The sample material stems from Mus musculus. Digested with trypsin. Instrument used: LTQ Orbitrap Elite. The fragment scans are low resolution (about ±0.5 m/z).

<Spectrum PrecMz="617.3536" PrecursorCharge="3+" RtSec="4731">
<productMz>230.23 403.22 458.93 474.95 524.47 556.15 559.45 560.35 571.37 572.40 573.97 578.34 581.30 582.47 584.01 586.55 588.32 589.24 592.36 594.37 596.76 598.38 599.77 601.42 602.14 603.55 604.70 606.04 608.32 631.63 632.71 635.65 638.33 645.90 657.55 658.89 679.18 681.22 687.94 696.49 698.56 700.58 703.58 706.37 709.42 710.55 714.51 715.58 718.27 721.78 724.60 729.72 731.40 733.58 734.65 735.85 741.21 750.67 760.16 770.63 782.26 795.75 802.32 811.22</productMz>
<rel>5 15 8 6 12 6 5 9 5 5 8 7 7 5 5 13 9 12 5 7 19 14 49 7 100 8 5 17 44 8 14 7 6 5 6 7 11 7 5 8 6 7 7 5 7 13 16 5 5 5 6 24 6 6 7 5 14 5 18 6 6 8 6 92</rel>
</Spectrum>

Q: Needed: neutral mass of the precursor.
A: 1849.039 Da, i.e. (m/z − 1.00728) × 3.

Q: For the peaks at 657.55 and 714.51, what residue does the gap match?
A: The spacing of 56.96 matches glycine (G), whose residue mass is 57.02.

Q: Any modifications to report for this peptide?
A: Negative.

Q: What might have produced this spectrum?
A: TKYTSPVDMLGVVLAKK [very strong]

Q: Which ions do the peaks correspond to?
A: 657.55 y6; 714.51 y7 +G; 679.18 y13^2; 729.72 y14^2 +T; 811.22 y15^2 +Y; 581.30 b5; 588.32 b11-H2O^2; 715.58 y7 isotope

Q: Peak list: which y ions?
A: y6, y7, y13, y14 and y15.

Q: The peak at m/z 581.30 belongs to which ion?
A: That peak, m/z 581.30, is b5: the first 5 residues (TKYTS), charge 1+.

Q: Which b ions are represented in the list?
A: b5.

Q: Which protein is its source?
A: Nebulin (Neb, A0A571BF58), residues 2350 to 2366.